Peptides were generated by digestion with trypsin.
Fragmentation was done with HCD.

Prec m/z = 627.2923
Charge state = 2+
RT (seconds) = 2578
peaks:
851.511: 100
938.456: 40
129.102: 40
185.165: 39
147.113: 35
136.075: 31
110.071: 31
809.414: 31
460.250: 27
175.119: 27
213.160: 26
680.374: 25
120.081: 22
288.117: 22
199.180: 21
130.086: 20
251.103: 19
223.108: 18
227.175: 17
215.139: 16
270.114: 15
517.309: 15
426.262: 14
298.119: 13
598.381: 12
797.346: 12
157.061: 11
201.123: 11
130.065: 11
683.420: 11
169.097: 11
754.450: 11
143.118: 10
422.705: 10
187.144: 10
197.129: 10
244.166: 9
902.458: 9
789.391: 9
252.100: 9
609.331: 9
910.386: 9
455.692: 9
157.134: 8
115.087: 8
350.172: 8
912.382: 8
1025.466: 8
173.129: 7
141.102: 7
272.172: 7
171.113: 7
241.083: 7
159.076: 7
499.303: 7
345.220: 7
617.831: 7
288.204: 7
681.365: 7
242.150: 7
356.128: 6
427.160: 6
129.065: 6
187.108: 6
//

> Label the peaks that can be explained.
136.075: immonium Y, 175.119: y1, 288.204: y2, 298.119: b2-H2O, 427.160: b3-H2O, 499.303: y4-H2O, 517.309: y4, 680.374: y5, 809.414: y6, 938.456: y7

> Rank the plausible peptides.
EWEEYTQIR
Estimated confidence: 99%
Lower-ranked matches: none close